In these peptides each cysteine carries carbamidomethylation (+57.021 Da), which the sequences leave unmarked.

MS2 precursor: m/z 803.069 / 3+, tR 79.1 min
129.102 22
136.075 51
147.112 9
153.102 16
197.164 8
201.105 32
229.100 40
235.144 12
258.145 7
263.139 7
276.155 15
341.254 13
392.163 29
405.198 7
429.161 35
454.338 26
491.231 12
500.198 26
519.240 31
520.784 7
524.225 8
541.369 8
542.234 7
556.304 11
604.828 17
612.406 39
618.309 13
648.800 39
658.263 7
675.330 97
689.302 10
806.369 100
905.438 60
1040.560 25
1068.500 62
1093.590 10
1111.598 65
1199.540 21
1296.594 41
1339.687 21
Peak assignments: y7+ at 806.37 | y6+ at 675.33 | b11+ at 1111.60 | y9+ at 1068.50 | y8+ at 905.44 | imm Y at 136.08 | y11+ at 1296.59 | PM internal at 229.10 | b6+ at 612.41 | y11++ at 648.80 | PSED internal at 429.16 | PM-CO internal at 201.11 | y4+ at 519.24 | PMY internal at 392.16 | b4+ at 454.34 | PSEDA internal at 500.20 | b10+ at 1040.56 | y1-H2O+ at 129.10 | y10+ at 1199.54 | b13+ at 1339.69 | b12++ at 604.83 | y2+ at 276.16 | b3+ at 341.25 | y5+ at 618.31 | PMYV internal at 491.23 | YV-CO internal at 235.14 | b11++ at 556.30 | b11-H2O+ at 1093.59 | y1+ at 147.11 | b5+ at 541.37 | b10++ at 520.78 | y2-H2O+ at 258.15 | YV internal at 263.14 | y3+ at 405.20
Top hit: KVIISAPSEDAPMYVMGVNEEK
Posterior probability: 99%
Other contenders: nothing close
Modifications: none
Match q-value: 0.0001

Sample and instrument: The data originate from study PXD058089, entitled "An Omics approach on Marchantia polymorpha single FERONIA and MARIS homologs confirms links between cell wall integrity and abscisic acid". The sample under study is from Marchantia polymorpha. Conditions of this sample: run type: fraction series; material: thallus with rhizoids; pooled conditions: Tak-1, Tak-2, Mpfer-1, Mpmri-1; extract: strong cation exchange fractionation; fraction: SCX fraction 7. The proteins were cleaved with trypsin. MS/MS on Q Exactive Plus, fragmentation by HCD.